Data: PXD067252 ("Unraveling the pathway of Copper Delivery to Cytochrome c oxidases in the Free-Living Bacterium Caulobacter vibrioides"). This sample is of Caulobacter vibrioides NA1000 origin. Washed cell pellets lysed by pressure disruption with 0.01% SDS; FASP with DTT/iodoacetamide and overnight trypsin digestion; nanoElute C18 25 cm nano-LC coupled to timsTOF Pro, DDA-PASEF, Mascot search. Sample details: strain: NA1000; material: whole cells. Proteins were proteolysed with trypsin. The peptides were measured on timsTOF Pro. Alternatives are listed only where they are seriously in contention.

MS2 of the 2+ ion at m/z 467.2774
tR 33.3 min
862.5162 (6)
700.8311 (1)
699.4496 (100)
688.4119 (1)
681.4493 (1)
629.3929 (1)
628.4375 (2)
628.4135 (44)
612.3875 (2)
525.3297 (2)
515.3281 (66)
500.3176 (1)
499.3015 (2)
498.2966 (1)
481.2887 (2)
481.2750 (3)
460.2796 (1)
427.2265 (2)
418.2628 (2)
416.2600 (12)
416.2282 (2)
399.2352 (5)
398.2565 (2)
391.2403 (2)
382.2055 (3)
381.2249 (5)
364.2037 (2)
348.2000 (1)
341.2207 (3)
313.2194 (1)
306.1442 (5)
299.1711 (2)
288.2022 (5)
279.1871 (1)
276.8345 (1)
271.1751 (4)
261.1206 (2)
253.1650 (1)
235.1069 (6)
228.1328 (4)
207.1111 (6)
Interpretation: AYAIVQLR, 0.99
Elemental formula: C43H72N12O11; Theoretical neutral mass: 932.5444 Da; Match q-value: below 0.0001; Stretches of unproven order: L7-R8
Matched peaks:
862.5162 (6) (y(7))
700.8311 (1) (n/a)
699.4496 (100) (y(6))
688.4119 (1) (n/a)
681.4493 (1) (n/a)
629.3929 (1) (n/a)
628.4375 (2) (n/a)
628.4135 (44) (y(5))
612.3875 (2) (n/a)
525.3297 (2) (n/a)
515.3281 (66) (y(4))
500.3176 (1) (n/a)
499.3015 (2) (n/a)
498.2966 (1) (n/a)
481.2887 (2) (n/a)
481.2750 (3) (n/a)
460.2796 (1) (n/a)
427.2265 (2) (n/a)
418.2628 (2) (n/a)
416.2600 (12) (y(3))
416.2282 (2) (n/a)
399.2352 (5) (y(3)-NH3)
398.2565 (2) (n/a)
391.2403 (2) (n/a)
382.2055 (3) (n/a)
381.2249 (5) (n/a)
364.2037 (2) (n/a)
348.2000 (1) (n/a)
341.2207 (3) (n/a)
313.2194 (1) (n/a)
306.1442 (5) (b(3))
299.1711 (2) (n/a)
288.2022 (5) (y(2))
279.1871 (1) (n/a)
276.8345 (1) (n/a)
271.1751 (4) (y(2)-NH3)
261.1206 (2) (n/a)
253.1650 (1) (n/a)
235.1069 (6) (b(2))
228.1328 (4) (internal VQ)
207.1111 (6) (a(2))